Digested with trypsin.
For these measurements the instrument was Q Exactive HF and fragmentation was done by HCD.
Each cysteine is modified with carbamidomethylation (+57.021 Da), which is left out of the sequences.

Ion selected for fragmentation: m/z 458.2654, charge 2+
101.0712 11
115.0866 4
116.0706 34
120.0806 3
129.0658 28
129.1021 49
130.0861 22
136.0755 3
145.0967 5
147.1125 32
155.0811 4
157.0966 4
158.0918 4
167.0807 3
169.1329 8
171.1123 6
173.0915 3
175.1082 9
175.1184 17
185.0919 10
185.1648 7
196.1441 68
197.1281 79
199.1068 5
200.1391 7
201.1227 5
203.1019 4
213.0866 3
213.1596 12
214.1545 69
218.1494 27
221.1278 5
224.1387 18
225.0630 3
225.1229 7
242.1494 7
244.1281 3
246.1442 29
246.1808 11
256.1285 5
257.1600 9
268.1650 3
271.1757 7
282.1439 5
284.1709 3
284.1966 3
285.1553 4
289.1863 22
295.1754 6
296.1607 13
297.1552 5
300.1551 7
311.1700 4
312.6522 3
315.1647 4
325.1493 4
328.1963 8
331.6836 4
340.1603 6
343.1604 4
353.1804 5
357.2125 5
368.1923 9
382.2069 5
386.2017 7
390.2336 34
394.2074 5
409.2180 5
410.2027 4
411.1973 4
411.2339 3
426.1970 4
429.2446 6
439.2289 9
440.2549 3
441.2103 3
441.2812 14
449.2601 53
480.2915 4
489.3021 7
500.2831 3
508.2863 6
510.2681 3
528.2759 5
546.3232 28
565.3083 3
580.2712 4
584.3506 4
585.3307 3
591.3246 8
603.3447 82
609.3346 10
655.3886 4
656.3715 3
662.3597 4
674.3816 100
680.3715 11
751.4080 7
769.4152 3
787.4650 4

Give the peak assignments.
y1 +K 147.11; y2 +A 218.15; y3 +A 289.19; y4 +T 390.23; y5 +V 489.30; y6 +G 546.32; y7 +G 603.34; y8 +A 674.38; y9 +I 787.47; b2 +QI 242.15; b9 769.42; y1-H2O 129.10; y1-NH3 130.09; y2-H2O 200.14; y2-NH3 201.12; y3-H2O 271.18; y7-H2O 585.33; y8-H2O 656.37; b2-H2O 224.14; b2-NH3 225.12; b3-H2O 295.18; b3-NH3 296.16; b4-NH3 353.18; b5-H2O 409.22; b5-NH3 410.20; b6-H2O 508.29; b7-H2O 609.33; b8-H2O 680.37; b9-H2O 751.41; a1 101.07; a2 214.15; precursor-H2O(2+) 449.26; internal AG 129.07; internal TA-CO 145.10; internal TA-H2O 155.08; internal GV 157.10; internal TA 173.09; internal TAA 244.13; internal AGGV 285.16; internal GGVT 315.16

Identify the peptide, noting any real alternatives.
1. QIAGGVTAAK	near certain

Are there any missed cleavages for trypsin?
Count: 0.

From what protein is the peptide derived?
Arginine biosynthesis bifunctional protein ArgJ, chloroplastic (At2g37500, Q9ZUR7, Arabidopsis thaliana), residues 61 to 70 (shared; other genes: 1).

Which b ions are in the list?
b2 and b9.